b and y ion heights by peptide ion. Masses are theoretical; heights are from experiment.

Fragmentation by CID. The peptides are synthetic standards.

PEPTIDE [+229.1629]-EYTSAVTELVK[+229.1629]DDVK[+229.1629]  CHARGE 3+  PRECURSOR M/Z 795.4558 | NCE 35
<pre>
955.512 : 1.000 b13++
475.344 : 0.750 y2
897.998 : 0.450 b12++
590.371 : 0.380 y3
781.393 : 0.310 b5
376.276 : 0.230 y1
705.398 : 0.220 y4
840.485 : 0.210 b11++
880.461 : 0.180 b6
1062.656 : 0.180 y5
1013.577 : 0.170 y14++
1005.046 : 0.150 b14++
359.213 : 0.140 b1
1110.552 : 0.140 b8
752.953 : 0.120 y9++
932.046 : 0.110 y13++
522.276 : 0.100 b2
623.324 : 0.100 b3
710.356 : 0.100 b4
581.366 : 0.080 y6++
1322.704 : 0.080 b10
1161.724 : 0.070 y6
1223.636 : 0.070 b9
702.429 : 0.060 y8++
838.006 : 0.050 y11++
981.509 : 0.050 b7
802.487 : 0.040 y10++
1274.808 : 0.040 y7
1504.899 : 0.030 y9
531.832 : 0.010 y5++
1403.851 : 0.010 y8
1603.967 : 0.010 y10
</pre>

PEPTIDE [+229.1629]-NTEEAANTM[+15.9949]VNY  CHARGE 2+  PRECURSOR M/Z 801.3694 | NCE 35
<pre>
845.420 : 1.000 b6
1306.615 : 0.979 b10
703.346 : 0.788 b4
959.463 : 0.702 b7
774.383 : 0.638 b5
1207.546 : 0.511 b9
757.319 : 0.447 y6
1060.511 : 0.383 b8
643.276 : 0.277 y5
574.303 : 0.234 b3
296.124 : 0.213 y2
395.193 : 0.213 y3
899.393 : 0.213 y8
828.356 : 0.192 y7
542.228 : 0.149 y4
1028.435 : 0.085 y9
344.213 : 0.043 b1
445.261 : 0.043 b2
1258.526 : 0.043 y11
</pre>

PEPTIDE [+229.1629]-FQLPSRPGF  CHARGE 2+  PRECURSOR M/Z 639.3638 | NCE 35
<pre>
479.787 : 1.000 b6++
618.381 : 0.750 b3
660.346 : 0.570 y6
505.297 : 0.490 b2
901.489 : 0.350 y8
773.430 : 0.280 y7
377.239 : 0.240 b1
320.160 : 0.220 y3
556.824 : 0.110 b8++
802.466 : 0.110 b5
958.567 : 0.060 b6
476.262 : 0.040 y4
563.294 : 0.030 y5
715.434 : 0.020 b4
528.314 : 0.010 b7++
</pre>

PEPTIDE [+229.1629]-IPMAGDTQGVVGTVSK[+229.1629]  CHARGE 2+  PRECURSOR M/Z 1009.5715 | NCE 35
<pre>
1675.889 : 1.000 y15
838.448 : 0.910 y15++
1204.710 : 0.910 y10
720.445 : 0.830 y5
814.433 : 0.780 b6
819.514 : 0.670 y6
343.254 : 0.490 b1
975.604 : 0.430 y8
463.308 : 0.360 y2
1199.629 : 0.220 b10
1376.758 : 0.220 y12
1298.698 : 0.200 b11
376.276 : 0.180 y1
1043.539 : 0.160 b8
562.376 : 0.150 y3
642.385 : 0.140 b4
571.348 : 0.120 b3
663.424 : 0.120 y4
1103.662 : 0.120 y9
918.582 : 0.110 y7
1447.795 : 0.110 y13
1100.561 : 0.100 b9
915.481 : 0.070 b7
1319.737 : 0.070 y11
699.406 : 0.060 b5
1555.835 : 0.060 b14
1642.867 : 0.050 b15
724.401 : 0.040 y13++
1456.767 : 0.040 b13
440.307 : 0.030 b2
688.883 : 0.030 y12++
1355.719 : 0.030 b12
1578.836 : 0.030 y14
552.335 : 0.010 y9++
</pre>

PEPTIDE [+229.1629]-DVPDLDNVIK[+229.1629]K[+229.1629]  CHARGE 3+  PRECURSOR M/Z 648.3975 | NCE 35
<pre>
530.368 : 1.000 y5++
884.456 : 0.385 b6
750.464 : 0.375 y9++
345.197 : 0.198 b1
799.998 : 0.188 y10++
444.266 : 0.177 b2
656.345 : 0.177 b4
733.534 : 0.104 y2
784.458 : 0.104 b10++
423.812 : 0.094 y3++
376.276 : 0.083 y1
846.618 : 0.083 y3
587.882 : 0.062 y6++
473.347 : 0.052 y4++
769.429 : 0.052 b5
367.270 : 0.042 y2++
541.318 : 0.042 b3
998.499 : 0.042 b7
701.937 : 0.031 y8++
1059.729 : 0.021 y5
1097.568 : 0.021 b8
945.686 : 0.010 y4
1210.652 : 0.010 b9
</pre>